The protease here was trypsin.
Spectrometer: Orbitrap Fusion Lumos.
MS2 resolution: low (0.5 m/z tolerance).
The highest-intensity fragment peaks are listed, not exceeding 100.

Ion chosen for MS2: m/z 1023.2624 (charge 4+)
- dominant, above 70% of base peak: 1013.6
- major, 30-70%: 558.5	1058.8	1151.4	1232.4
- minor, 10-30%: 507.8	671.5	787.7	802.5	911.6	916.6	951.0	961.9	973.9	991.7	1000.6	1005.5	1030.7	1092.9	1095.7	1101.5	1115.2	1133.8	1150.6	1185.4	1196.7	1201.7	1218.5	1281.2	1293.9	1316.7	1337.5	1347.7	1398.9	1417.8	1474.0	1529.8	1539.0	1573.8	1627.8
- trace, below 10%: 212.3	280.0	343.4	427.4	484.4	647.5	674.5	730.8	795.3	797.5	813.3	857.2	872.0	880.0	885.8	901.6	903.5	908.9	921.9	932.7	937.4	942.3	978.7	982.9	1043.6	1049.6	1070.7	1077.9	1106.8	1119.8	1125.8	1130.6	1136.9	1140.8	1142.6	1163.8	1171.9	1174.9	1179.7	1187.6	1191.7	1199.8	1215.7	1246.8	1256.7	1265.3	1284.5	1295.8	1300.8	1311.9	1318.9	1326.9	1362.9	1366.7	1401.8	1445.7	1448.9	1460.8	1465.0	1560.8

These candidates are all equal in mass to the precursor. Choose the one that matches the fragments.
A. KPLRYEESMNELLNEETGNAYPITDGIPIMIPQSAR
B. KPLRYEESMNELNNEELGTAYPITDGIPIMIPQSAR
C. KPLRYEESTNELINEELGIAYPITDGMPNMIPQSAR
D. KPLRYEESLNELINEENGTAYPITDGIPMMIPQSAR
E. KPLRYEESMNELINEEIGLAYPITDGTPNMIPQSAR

Which one? C, KPLRYEESTNELINEELGIAYPITDGMPNMIPQSAR. Totals of matched b and y ions: 14 for A, 13 for B, 30 for C, 17 for D and 18 for E.

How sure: 0.99
Ion assignments: {"1013.6": "y(9)", "558.5": "y(5)", "1232.4": "b(21)++", "1058.8": "b(18)++", "1474.0": "b(26)++", "1115.2": "b(19)++", "1150.6": "b(20)++", "1201.7": "y(11)", "973.9": "b(16)++", "916.6": "y(8) or b(7)", "1417.8": "y(13)", "1627.8": "y(15)", "1337.5": "b(23)++", "671.5": "y(6)", "787.7": "b(13)++ or b(6)", "802.5": "y(7)", "1316.7": "y(12)", "1347.7": "b(11)", "1573.8": "b(13)", "1049.6": "b(18)-H2O++", "1465.0": "b(26)-H2O++", "1460.8": "b(12)", "674.5": "b(11)++", "280.0": "y(5)++"}